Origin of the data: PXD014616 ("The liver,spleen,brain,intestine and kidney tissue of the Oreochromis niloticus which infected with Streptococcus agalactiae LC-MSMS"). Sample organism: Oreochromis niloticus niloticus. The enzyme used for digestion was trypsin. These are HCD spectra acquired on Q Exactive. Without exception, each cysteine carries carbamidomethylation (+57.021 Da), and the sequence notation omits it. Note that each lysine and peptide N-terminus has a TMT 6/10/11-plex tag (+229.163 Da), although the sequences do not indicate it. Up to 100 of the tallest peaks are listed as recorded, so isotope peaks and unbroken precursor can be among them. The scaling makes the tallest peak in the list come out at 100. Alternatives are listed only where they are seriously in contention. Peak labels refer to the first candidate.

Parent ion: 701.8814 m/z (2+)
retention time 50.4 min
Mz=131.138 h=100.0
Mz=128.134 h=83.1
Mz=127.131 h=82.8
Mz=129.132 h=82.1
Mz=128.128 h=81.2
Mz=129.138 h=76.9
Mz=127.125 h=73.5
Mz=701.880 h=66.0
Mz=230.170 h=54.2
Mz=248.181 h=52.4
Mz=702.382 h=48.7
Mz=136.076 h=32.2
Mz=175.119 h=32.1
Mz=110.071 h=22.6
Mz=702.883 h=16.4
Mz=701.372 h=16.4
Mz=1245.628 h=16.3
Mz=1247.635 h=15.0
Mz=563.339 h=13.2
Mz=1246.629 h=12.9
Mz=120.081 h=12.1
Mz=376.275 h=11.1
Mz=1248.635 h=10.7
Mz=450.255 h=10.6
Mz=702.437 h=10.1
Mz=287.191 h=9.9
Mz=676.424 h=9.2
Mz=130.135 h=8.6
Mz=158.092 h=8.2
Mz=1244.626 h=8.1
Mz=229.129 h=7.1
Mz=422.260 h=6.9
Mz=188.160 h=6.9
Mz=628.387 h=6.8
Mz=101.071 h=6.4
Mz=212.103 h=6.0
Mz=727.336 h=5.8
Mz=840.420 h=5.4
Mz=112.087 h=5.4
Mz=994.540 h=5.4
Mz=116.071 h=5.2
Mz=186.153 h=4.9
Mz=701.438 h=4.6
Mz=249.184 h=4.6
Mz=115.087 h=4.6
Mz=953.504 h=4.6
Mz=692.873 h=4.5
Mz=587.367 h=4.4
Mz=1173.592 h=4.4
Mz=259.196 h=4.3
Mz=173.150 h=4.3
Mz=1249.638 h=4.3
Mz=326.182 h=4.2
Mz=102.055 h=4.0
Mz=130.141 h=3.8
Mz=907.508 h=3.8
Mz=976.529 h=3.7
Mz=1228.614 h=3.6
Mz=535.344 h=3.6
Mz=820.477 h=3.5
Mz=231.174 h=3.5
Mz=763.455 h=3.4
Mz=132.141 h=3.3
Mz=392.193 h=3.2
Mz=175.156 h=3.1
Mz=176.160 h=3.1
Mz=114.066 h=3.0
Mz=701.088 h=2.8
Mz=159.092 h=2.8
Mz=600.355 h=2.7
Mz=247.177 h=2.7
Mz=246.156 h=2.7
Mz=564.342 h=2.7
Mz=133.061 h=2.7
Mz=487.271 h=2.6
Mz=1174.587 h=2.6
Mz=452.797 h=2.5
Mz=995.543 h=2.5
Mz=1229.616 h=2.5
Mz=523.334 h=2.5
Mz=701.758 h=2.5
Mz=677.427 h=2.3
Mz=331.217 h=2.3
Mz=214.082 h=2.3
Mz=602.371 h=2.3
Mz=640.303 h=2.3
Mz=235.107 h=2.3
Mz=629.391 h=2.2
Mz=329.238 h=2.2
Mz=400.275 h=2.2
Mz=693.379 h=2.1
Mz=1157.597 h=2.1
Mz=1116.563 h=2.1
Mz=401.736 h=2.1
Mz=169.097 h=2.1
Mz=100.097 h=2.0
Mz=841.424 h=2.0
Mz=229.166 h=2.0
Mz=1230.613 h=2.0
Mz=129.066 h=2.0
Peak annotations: [(112.087, "imm(R-NH3)"), (127.125, "reporter"), (127.131, "reporter"), (128.128, "reporter"), (128.134, "reporter"), (129.132, "reporter"), (129.138, "reporter"), (130.135, "reporter"), (130.141, "reporter"), (131.138, "reporter"), (132.141, "reporter isotope"), (136.076, "imm(Y)"), (158.092, "y1-NH3"), (175.119, "y1"), (229.129, "y2-NH3"), (230.170, "cleaved tag"), (231.174, "cleaved tag isotope"), (246.156, "y2"), (259.196, "a1"), (287.191, "b1"), (392.193, "y3-NH3"), (422.260, "a2"), (450.255, "b2"), (535.344, "a3"), (563.339, "b3"), (564.342, "b3 isotope"), (640.303, "y6"), (676.424, "b4"), (677.427, "b4 isotope"), (692.873, "prec-H2O++"), (693.379, "prec-H2O++ isotope"), (701.880, "prec++"), (702.382, "prec++ isotope"), (702.883, "prec++ 2nd isotope"), (727.336, "y7"), (763.455, "b5"), (820.477, "b6"), (840.420, "y8"), (841.424, "y8 isotope"), (907.508, "b7"), (953.504, "y9"), (976.529, "b8-H2O"), (994.540, "b8"), (995.543, "b8 isotope"), (1116.563, "y10"), (1157.597, "b9")]
Candidates:
  GYLLSGSSYAR - very strong
Modifications: only the fixed ones
Calculated mass: 1401.7455 Da
Error: +1.9 ppm
Explained intensity: 75%
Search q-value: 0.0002
Organism: Oreochromis niloticus
Observed mass: 1401.748 Da